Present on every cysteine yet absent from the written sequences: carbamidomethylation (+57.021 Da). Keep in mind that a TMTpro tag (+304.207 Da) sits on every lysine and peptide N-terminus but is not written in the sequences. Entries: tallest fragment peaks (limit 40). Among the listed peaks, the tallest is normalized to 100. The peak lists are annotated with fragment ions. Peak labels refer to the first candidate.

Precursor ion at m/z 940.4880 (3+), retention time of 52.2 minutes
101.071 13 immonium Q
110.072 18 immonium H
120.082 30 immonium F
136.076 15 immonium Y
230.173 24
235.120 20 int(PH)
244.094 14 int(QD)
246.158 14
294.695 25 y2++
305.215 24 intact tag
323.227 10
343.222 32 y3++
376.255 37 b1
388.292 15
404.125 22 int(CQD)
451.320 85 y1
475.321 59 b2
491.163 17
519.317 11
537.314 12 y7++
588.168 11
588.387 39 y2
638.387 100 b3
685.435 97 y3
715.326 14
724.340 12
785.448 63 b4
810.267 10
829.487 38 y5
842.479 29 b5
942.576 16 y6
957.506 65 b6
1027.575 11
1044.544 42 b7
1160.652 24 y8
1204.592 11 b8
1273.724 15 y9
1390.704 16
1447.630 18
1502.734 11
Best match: AVYFGDSCQDVLSMLGSPHK
Match probability: 99%
Formula: C112[13C]14H197N27[15N]4O37S2
Calculated mass: 2818.4279 Da
Precursor mass error: +5.1 ppm
Protein: Phagosome assembly factor 1 (Phaf1, Q922R1)
Position in protein: 238-257
Species: Mus musculus
Precursor neutral mass: 2818.442 Da
Residues the ladder does not order: Q9-V11, G16-S17

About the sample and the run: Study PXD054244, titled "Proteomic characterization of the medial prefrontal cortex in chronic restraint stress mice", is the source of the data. Origin (species): Mus musculus. Sample conditions: material: medial prefrontal cortex. Digested with trypsin. The mass spectrometer was Orbitrap Fusion Lumos.